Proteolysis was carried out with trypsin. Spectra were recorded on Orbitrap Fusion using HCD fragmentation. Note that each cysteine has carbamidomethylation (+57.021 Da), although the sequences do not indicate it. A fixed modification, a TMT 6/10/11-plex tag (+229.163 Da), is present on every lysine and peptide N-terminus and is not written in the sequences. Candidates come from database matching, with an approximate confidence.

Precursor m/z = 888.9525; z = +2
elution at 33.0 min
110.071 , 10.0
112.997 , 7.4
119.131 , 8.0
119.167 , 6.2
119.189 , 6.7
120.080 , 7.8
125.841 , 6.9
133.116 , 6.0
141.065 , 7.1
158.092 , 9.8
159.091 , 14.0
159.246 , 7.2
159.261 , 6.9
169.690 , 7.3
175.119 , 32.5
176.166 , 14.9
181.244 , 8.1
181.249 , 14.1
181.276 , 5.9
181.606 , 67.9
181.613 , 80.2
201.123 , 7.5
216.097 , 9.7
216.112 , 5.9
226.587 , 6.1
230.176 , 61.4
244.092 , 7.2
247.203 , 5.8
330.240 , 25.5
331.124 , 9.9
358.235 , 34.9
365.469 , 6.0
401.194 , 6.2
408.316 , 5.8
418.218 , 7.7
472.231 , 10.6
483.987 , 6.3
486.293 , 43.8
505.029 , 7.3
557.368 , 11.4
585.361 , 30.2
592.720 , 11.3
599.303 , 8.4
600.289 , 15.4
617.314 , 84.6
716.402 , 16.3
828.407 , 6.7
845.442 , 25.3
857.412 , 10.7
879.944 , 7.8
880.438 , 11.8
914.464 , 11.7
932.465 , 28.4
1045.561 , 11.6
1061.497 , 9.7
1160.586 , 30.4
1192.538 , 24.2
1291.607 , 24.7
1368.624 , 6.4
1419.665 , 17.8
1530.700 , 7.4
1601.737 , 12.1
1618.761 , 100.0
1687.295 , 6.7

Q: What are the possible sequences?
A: QQVMESLDQAGWR (prob. 99%)

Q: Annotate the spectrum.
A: y1 (175.119); y3 (418.218); y5 (617.314); y9 (1061.497); y10 (1192.538); y11 (1291.607); y12 (1419.665); b1 (358.235); b2 (486.293); b3 (585.361); b4 (716.402); b5 (845.442); b6 (932.465); b7 (1045.561); b8 (1160.586); y1-NH3 (158.092); y3-NH3 (401.194); y4-NH3 (472.231); y5-NH3 (600.289); b5-NH3 (828.407); b6-H2O (914.464); a1 (330.240); a3 (557.368); parent-H2O++ (879.944); parent-NH3++ (880.438); int SL (201.123); int DQ-CO (216.097); int DQ (244.092); imm. W (159.091)

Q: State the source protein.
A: RNA polymerase-associated protein RapA (rapA, P60241), residues 944 to 956.